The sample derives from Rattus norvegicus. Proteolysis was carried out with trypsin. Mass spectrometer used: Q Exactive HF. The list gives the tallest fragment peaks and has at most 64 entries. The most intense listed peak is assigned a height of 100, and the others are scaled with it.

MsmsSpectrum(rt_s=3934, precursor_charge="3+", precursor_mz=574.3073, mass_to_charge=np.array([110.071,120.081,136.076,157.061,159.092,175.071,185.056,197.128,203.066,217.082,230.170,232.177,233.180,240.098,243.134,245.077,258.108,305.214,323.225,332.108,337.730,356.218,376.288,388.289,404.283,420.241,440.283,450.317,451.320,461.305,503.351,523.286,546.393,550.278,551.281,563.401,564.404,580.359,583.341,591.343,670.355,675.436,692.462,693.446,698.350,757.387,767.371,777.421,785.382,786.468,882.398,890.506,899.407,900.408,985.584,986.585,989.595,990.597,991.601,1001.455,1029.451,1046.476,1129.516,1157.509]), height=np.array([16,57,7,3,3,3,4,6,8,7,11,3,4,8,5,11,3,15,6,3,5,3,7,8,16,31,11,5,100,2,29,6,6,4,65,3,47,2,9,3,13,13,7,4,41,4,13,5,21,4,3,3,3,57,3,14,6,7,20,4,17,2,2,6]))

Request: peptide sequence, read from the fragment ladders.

For precursor m/z 574.3073 and charge 3+: neutral mass 1719.900 Da.

We read the y series from the C-terminus, starting from water plus a proton (19.018):
y1 451.320: +432.302 = K(+304.21)
y2 564.404: +113.084 = L/I
y3 692.462: +128.058 = Q
What remains between the final y ion and the whole peptide (MH+)? 1028.45 = a stretch that the mass alone does not identify

b ions in order from the N-terminus, measured from a proton (1.007):
b1 420.241: +419.234 = D with the terminal +304.21
b2 551.281: +131.040 = M
b3 698.350: +147.069 = F
b4 785.382: +87.032 = S
b5 900.408: +115.026 = D
b6 1029.451: +129.043 = E
b7 1157.509: +128.058 = Q
From the end of the b ladder to the whole peptide (MH+, less water): 545.39 = a gap that fits K(+304.21) + L/I (order open)

This spectrum was matched to (tmtpro)-DMFSDEQLK(tmtpro), which has a computed mass of 1719.900 Da. Caveat: nothing in these steps tells L from I.

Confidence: very high, 99%
Explained peaks: 451.32 (y1), 564.40 (y2), 692.46 (y3), 420.24 (b1), 551.28 (b2), 698.35 (b3), 785.38 (b4), 900.41 (b5), 1029.45 (b6), 1157.51 (b7), 546.39 (y2-H2O), 675.44 (y3-NH3), 767.37 (b4-H2O), 882.40 (b5-H2O), 523.29 (a2), 670.36 (a3), 757.39 (a4), 1001.46 (a6), 1129.52 (a7), 175.07 (int(SD-CO)), 185.06 (int(SD-H2O)), 203.07 (int(SD)), 217.08 (int(DE-CO)), 240.10 (int(EQ-H2O)), 245.08 (int(DE)), 258.11 (int(EQ)), 332.11 (int(SDE)), 120.08 (immonium F), 305.21 (intact tag)